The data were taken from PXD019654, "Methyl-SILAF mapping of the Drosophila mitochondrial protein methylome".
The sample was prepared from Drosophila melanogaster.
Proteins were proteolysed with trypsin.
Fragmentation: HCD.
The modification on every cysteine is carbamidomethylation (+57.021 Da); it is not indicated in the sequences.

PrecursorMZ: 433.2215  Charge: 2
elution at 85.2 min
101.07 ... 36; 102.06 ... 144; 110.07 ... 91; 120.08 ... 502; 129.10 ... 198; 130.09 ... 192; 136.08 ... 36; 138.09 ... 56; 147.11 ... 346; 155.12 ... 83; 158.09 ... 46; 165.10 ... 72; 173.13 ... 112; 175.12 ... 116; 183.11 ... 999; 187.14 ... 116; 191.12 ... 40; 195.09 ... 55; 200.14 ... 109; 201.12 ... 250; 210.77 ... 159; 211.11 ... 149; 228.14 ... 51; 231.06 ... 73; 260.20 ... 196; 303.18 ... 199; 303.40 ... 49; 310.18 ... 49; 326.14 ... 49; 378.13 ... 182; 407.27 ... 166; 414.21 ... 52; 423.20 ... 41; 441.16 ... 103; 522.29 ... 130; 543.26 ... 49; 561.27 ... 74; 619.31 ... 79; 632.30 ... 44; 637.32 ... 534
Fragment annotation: a1 (102.06), immonium F (120.08), y1-H2O (129.10), y1-NH3 (130.09), y1 (147.11), a2 (201.12), b2-H2O (211.11), internal DD (231.06), y2 (260.20), b3-H2O (326.14), internal DDF (378.13), y3 (407.27), b4-H2O (441.16), y4 (522.29), y5-H2O (619.31), y5 (637.32)
Candidate sequences:
1. EVDDFLK - 0.99
Monoisotopic mass: 864.4229 Da
Precursor error: +6.4 ppm
Explained intensity: 55%
Measured neutral mass: 864.428 Da